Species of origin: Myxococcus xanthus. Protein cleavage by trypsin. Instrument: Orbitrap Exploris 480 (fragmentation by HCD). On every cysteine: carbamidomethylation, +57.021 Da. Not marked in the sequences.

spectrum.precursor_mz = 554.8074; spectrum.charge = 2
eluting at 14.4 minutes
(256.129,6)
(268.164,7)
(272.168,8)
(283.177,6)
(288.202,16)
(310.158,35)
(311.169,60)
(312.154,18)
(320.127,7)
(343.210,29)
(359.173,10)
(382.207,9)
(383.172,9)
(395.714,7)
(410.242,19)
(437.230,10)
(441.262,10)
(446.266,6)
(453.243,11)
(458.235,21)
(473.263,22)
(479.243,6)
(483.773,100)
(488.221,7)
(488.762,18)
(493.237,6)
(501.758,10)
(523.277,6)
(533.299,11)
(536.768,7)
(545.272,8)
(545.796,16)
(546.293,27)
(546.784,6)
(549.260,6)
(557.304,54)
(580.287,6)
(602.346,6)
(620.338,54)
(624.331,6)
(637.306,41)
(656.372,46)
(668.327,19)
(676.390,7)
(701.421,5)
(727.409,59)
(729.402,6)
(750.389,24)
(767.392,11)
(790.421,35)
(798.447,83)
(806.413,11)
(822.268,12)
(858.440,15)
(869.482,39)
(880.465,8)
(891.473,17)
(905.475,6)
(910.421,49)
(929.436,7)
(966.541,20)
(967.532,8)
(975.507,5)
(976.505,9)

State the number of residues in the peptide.
Residues: 12.

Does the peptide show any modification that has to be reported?
None to report.

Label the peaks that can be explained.
272.168 → y2
343.210 → y3
458.235 → y4
557.304 → y5
656.372 → y6
727.409 → y7
798.447 → y8
869.482 → y9
966.541 → y10
483.773 → y10++
311.169 → b4
382.207 → b5
453.243 → b6
283.177 → a4
545.796 → precursor-H2O++
546.293 → precursor-NH3++
410.242 → internal-PAAAV

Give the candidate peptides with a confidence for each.
AAPAAAVVDAPR
Assignment confidence: confident
Could also be: none in contention